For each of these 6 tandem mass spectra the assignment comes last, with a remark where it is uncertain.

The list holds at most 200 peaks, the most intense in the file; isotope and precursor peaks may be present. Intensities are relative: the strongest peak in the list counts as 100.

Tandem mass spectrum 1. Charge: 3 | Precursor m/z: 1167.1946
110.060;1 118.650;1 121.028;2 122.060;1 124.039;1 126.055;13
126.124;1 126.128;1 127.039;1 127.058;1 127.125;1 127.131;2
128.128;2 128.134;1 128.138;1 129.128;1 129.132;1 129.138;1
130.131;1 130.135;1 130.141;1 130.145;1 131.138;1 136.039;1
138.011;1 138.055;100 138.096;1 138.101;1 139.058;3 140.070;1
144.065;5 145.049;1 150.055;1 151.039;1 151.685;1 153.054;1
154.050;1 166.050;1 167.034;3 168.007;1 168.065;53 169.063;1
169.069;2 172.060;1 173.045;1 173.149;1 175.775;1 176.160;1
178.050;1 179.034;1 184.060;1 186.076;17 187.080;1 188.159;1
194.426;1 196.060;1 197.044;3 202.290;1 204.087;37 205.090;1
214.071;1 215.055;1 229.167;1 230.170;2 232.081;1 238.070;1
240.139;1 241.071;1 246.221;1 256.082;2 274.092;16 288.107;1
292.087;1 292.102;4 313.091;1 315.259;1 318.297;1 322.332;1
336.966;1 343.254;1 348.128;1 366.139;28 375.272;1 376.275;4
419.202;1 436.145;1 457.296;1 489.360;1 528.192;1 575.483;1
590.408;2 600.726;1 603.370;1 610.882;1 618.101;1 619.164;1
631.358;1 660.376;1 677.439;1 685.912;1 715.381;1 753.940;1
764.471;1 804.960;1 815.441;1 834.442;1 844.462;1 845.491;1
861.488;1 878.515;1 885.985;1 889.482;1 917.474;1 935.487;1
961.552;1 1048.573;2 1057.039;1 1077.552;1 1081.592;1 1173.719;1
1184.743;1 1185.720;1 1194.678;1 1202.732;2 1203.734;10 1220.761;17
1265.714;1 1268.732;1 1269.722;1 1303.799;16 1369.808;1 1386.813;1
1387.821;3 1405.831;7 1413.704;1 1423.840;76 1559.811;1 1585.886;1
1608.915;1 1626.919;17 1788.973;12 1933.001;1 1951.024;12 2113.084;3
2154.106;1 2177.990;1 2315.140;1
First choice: [+229.1629]-LN[+2278.8092]SSTIK[+229.1629]
Reliability: probable, 90%
Mods: a TMT 6/10/11-plex tag on the N-terminus, an N-glycan of composition HexNAc5Hex6NeuAc1 on N2 and a TMT 6/10/11-plex tag on K7; Elemental formula: C135[13C]8H241N17[15N]2O79
Annotation: 376.275 y1, 489.360 y2, 590.408 y3, 677.439 y4, 764.471 y5, 138.055 HexNAc fragment oxonium, 144.065 HexNAc fragment oxonium, 168.065 HexNAc-2H2O oxonium, 186.076 HexNAc-H2O oxonium, 204.087 HexNAc oxonium, 274.092 NeuAc-H2O oxonium, 292.102 NeuAc oxonium, 366.139 HexHexNAc oxonium, 610.882 Y0^2+, 1220.761 Y0, 1423.840 Y1, 1626.919 Y2, 1788.973 Y3, 1951.024 Y4, 2113.084 Y5, 230.170 whole tag, 126.124 reporter, 126.128 reporter, 127.125 reporter, 127.131 reporter, 128.128 reporter, 128.134 reporter, 128.138 reporter, 129.128 reporter, 129.132 reporter, 129.138 reporter, 130.131 reporter, 130.135 reporter, 130.141 reporter, 130.145 reporter, 131.138 reporter, 139.058 HexNAc fragment oxonium isotope, 169.069 HexNAc-2H2O oxonium isotope, 187.080 HexNAc-H2O oxonium isotope, 205.090 HexNAc oxonium isotope

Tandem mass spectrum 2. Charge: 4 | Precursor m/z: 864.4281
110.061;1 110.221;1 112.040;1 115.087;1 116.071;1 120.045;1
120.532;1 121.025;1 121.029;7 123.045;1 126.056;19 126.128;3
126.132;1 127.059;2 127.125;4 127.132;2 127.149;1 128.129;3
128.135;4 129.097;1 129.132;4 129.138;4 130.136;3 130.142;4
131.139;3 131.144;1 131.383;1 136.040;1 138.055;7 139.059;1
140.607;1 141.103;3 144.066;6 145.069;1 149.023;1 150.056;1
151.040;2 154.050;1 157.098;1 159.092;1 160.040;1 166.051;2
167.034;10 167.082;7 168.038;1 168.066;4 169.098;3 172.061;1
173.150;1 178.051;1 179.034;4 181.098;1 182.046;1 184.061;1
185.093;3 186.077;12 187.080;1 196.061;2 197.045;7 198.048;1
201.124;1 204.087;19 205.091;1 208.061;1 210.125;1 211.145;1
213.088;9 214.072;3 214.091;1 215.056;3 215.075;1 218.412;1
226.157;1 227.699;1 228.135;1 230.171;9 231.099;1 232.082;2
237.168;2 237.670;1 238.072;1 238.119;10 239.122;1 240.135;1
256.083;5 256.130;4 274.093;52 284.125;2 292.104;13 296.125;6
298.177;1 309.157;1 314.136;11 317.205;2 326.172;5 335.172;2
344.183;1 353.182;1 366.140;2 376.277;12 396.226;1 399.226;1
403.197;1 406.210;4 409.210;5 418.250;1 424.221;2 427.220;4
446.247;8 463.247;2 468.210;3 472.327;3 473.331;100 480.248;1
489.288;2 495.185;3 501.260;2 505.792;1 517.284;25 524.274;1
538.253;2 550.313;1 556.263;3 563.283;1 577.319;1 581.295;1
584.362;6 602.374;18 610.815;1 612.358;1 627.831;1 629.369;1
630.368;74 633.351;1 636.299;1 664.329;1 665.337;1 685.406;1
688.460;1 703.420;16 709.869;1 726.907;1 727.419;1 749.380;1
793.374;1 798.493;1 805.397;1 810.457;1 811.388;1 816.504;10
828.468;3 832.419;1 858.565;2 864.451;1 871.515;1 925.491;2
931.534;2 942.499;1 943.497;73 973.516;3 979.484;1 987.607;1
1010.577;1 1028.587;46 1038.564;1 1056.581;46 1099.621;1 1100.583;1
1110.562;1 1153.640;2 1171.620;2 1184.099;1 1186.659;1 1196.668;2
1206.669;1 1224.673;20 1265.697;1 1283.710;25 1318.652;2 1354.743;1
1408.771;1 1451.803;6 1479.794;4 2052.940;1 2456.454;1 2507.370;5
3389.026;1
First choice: [+229.1629]-SEALPTDLPAPSAPDLTEPK[+229.1629] with O-linked sugar of composition HexNAc1Hex1NeuAc2 (+947.323 Da) (unlocalised)
Reliability: probable, 90%
Annotation: 376.277 y1, 473.331 y2, 237.168 y2^2+, 602.374 y3, 703.420 y4, 816.504 y5, 931.534 y6, 1028.587 y7, 1186.659 y9, 1283.710 y10, 1451.803 y12, 317.205 b1, 446.247 b2, 517.284 b3, 630.368 b4, 828.468 b6, 943.497 b7, 1056.581 b8, 1153.640 b9, 1224.673 b10, 1479.794 b13, 584.362 y3-H2O, 1010.577 y7-H2O, 925.491 b7-H2O, 489.288 a3, 138.055 HexNAc fragment oxonium, 144.066 HexNAc fragment oxonium, 168.066 HexNAc-2H2O oxonium, 186.077 HexNAc-H2O oxonium, 204.087 HexNAc oxonium, 274.093 NeuAc-H2O oxonium, 292.104 NeuAc oxonium, 366.140 HexHexNAc oxonium, 2507.370 Y0, 141.103 internal-PA-CO, 157.098 internal-PS-CO, 167.082 internal-PS-H2O, 169.098 internal-PA, 185.093 internal-PS, 211.145 internal-LP, 213.088 internal-PD, 231.099 internal-TE, 238.119 internal-APS-H2O, 256.130 internal-APS, 284.125 internal-APD, 296.125 internal-PTD-H2O, 314.136 internal-PTD, 326.172 internal-DLP, 344.183 internal-LTE, 353.182 internal-PAPS, 424.221 internal-PAPSA, 427.220 internal-LPTD, 468.210 internal-PSAPD, 524.274 internal-PTDLP, 556.263 internal-PDLTE, 581.295 internal-PSAPDL, 230.171 whole tag, 126.128 reporter, 126.132 reporter, 127.125 reporter, 127.132 reporter, 128.129 reporter, 128.135 reporter, 129.132 reporter, 129.138 reporter, 130.136 reporter, 130.142 reporter, 131.139 reporter, 131.144 reporter, 139.059 HexNAc fragment oxonium isotope, 145.069 HexNAc fragment oxonium isotope, 187.080 HexNAc-H2O oxonium isotope, 205.091 HexNAc oxonium isotope, 214.091 internal-PD isotope, 237.670 y2^2+ isotope, 239.122 internal-APS-H2O isotope

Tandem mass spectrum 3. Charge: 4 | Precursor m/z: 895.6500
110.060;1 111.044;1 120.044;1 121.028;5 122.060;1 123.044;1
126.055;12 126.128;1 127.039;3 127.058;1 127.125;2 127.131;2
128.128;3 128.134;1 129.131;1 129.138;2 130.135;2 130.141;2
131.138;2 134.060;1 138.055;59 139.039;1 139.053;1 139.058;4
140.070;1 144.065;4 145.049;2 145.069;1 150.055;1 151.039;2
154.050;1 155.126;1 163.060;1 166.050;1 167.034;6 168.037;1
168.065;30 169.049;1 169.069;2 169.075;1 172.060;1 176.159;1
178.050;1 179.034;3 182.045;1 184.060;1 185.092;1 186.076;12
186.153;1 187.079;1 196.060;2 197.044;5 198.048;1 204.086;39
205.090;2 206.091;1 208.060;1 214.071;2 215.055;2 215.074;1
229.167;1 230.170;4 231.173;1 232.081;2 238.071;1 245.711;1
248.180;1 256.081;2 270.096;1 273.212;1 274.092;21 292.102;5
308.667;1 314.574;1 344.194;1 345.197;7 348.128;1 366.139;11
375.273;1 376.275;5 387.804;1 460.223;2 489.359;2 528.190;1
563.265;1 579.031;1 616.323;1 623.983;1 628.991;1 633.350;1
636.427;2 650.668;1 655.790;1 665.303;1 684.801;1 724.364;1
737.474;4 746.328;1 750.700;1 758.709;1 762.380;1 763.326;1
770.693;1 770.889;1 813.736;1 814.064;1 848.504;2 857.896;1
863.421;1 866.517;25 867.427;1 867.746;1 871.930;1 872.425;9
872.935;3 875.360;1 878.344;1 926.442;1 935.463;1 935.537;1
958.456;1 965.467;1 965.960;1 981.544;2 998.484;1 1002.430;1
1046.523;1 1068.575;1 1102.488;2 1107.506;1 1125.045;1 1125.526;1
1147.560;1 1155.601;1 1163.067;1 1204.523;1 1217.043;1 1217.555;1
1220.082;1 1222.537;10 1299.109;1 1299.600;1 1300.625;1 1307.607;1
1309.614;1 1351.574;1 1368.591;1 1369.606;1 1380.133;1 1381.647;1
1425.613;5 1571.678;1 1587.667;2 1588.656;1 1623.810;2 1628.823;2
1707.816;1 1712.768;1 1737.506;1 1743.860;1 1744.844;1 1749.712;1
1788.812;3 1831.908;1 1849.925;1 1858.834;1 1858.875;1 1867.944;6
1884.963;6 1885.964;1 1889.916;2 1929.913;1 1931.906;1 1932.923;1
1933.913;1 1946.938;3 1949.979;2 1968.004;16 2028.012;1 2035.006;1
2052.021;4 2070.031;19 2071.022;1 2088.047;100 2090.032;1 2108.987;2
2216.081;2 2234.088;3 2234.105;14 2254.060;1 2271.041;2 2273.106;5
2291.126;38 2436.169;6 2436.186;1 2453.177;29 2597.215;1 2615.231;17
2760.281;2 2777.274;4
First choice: unknown

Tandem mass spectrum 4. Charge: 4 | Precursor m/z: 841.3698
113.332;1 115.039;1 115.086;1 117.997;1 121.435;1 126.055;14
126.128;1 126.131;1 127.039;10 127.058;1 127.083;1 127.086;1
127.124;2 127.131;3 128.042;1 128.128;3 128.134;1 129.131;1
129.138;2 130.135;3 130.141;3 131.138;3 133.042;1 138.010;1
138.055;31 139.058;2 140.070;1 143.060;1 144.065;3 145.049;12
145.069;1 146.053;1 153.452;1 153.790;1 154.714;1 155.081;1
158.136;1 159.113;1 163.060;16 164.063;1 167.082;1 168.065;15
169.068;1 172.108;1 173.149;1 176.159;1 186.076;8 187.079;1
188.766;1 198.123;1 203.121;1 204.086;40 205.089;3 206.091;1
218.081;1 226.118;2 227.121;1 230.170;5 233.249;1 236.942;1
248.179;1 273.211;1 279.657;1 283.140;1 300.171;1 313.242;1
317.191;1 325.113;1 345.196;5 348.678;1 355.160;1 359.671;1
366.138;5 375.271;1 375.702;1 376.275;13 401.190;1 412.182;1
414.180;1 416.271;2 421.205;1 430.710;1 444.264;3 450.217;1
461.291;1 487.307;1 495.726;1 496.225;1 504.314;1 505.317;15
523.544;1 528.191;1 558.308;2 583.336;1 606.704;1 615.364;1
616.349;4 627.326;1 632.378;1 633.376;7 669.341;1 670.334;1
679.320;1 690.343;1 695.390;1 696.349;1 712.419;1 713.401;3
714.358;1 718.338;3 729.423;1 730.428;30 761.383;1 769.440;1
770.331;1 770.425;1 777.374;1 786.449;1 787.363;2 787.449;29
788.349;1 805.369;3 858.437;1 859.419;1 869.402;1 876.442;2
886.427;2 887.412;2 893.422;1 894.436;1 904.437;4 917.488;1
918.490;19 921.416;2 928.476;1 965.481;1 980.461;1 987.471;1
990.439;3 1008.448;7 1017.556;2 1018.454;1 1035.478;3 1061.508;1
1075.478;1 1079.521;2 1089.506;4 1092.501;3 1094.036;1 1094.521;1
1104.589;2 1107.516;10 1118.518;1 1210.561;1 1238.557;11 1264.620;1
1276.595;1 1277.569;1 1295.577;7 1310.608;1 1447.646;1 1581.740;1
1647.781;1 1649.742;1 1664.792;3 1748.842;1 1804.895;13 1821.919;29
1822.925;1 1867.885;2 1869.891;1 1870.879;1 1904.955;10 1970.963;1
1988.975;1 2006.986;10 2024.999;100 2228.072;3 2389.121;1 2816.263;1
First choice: [+229.1629]-DVN[+1540.5285]C[+57.0215]SVMGPQEK[+229.1629]
Reliability: probable, 90%
Mods: a TMT 6/10/11-plex tag on the N-terminus, an N-glycan of composition HexNAc2Hex7 on N3, carbamidomethylation on C4 and a TMT 6/10/11-plex tag on K12; Elemental formula: C128[13C]8H226N20[15N]2O70S2
Annotation: 376.275 y1, 505.317 y2, 633.376 y3, 730.428 y4, 787.449 y5, 918.490 y6, 1017.556 y7, 1104.589 y8, 1264.620 y9, 345.196 b1, 444.264 b2, 558.308 b3, 718.338 b4, 805.369 b5, 904.437 b6, 1035.478 b7, 1092.501 b8, 487.307 y2-H2O, 615.364 y3-H2O, 616.349 y3-NH3, 712.419 y4-H2O, 713.401 y4-NH3, 787.363 b5-H2O, 788.349 b5-NH3, 886.427 b6-H2O, 887.412 b6-NH3, 416.271 a2, 690.343 a4, 777.374 a5, 876.442 a6, 138.055 HexNAc fragment oxonium, 144.065 HexNAc fragment oxonium, 168.065 HexNAc-2H2O oxonium, 186.076 HexNAc-H2O oxonium, 204.086 HexNAc oxonium, 366.138 HexHexNAc oxonium, 1821.919 Y0, 2024.999 Y1, 2228.072 Y2, 127.086 internal-GP-CO, 155.081 internal-GP, 198.123 internal-PQ-CO, 226.118 internal-PQ, 283.140 internal-GPQ, 355.160 internal-PQE, 412.182 internal-GPQE, 414.180 internal-MGPQ, 133.042 immonium C(cam), 230.170 whole tag, 126.128 reporter, 126.131 reporter, 127.124 reporter, 127.131 reporter, 128.128 reporter, 128.134 reporter, 129.131 reporter, 129.138 reporter, 130.135 reporter, 130.141 reporter, 131.138 reporter, 139.058 HexNAc fragment oxonium isotope, 145.069 HexNAc fragment oxonium isotope, 169.068 HexNAc-2H2O oxonium isotope, 187.079 HexNAc-H2O oxonium isotope, 205.089 HexNAc oxonium isotope, 206.091 HexNAc oxonium 2nd isotope, 227.121 internal-PQ isotope, 1822.925 Y0 isotope

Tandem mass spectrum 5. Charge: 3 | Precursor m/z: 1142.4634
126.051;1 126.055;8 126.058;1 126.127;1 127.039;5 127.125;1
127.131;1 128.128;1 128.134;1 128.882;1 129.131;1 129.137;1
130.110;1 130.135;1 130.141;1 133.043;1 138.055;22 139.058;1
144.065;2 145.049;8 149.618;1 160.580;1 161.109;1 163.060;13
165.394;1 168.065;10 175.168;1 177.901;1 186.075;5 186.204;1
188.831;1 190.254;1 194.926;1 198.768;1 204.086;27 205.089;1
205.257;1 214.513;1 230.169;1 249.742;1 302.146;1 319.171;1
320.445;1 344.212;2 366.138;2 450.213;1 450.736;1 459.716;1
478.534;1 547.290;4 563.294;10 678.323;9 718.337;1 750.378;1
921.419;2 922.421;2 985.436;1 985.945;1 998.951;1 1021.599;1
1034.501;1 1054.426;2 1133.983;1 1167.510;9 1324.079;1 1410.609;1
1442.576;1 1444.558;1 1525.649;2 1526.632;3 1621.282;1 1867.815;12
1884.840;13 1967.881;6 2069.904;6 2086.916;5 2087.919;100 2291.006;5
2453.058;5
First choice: [+229.1629]-N[+1540.5285]VC[+57.0215]DIC[+57.0215]TDDLMGSR
Reliability: probable, 90%
Mods: a TMT 6/10/11-plex tag on the N-terminus, an N-glycan of composition HexNAc2Hex7 on N1, carbamidomethylation on C3 and carbamidomethylation on C6; Elemental formula: C129[13C]4H222N23[15N]O73S3
Annotation: 319.171 y3, 450.213 y4, 563.294 y5, 678.323 y6, 1054.426 y9, 1167.510 y10, 1442.576 y12, 344.212 b1, 718.337 b4, 138.055 HexNAc fragment oxonium, 144.065 HexNAc fragment oxonium, 168.065 HexNAc-2H2O oxonium, 186.075 HexNAc-H2O oxonium, 204.086 HexNAc oxonium, 366.138 HexHexNAc oxonium, 1884.840 Y0, 2087.919 Y1, 2291.006 Y2, 2453.058 Y3, 133.043 immonium C(cam), 230.169 whole tag, 126.127 reporter, 127.125 reporter, 127.131 reporter, 128.128 reporter, 128.134 reporter, 129.131 reporter, 129.137 reporter, 130.135 reporter, 130.141 reporter, 139.058 HexNAc fragment oxonium isotope, 205.089 HexNAc oxonium isotope

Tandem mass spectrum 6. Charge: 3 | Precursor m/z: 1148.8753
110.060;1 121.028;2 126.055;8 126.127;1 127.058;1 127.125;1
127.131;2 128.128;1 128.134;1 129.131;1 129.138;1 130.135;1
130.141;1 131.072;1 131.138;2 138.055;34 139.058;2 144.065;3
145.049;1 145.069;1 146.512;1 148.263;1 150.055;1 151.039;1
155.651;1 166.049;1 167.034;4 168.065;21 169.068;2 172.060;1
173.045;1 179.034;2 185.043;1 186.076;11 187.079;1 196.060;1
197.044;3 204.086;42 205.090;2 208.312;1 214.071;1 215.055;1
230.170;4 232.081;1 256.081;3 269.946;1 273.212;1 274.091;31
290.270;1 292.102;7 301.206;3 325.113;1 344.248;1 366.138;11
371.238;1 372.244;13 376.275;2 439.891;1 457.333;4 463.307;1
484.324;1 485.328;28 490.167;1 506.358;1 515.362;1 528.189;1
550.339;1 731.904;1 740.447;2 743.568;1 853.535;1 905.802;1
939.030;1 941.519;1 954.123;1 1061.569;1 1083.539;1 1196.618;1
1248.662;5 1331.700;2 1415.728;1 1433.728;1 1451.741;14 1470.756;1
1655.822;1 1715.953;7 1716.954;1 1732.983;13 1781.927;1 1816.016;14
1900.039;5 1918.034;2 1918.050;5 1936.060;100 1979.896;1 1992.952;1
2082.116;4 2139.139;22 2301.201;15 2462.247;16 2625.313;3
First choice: [+229.1629]-AAIPSALDTNSSK[+229.1629] carrying about 1712 Da of N-glycan of unsettled composition
Reliability: probable, 90%
Annotation: 376.275 y1, 1248.662 y10, 301.206 b1, 372.244 b2, 485.328 b3, 740.447 b6, 457.333 a3, 138.055 HexNAc fragment oxonium, 144.065 HexNAc fragment oxonium, 168.065 HexNAc-2H2O oxonium, 186.076 HexNAc-H2O oxonium, 204.086 HexNAc oxonium, 366.138 HexHexNAc oxonium, 1732.983 Y0, 1936.060 Y1, 2082.116 Y1+Fuc, 2139.139 Y2, 2301.201 Y3, 2625.313 Y5, 230.170 whole tag, 126.127 reporter, 127.125 reporter, 127.131 reporter, 128.128 reporter, 128.134 reporter, 129.131 reporter, 129.138 reporter, 130.135 reporter, 130.141 reporter, 131.138 reporter, 139.058 HexNAc fragment oxonium isotope, 145.069 HexNAc fragment oxonium isotope, 169.068 HexNAc-2H2O oxonium isotope, 187.079 HexNAc-H2O oxonium isotope, 205.090 HexNAc oxonium isotope

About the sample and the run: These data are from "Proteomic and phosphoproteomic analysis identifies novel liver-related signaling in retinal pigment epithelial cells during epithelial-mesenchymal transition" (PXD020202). Sample: Homo sapiens. The proteins had been digested by trypsin. Acquisition was done on Q Exactive. Multiply charged fragments may be listed at their singly charged m/z, since the data were charge-deconvoluted.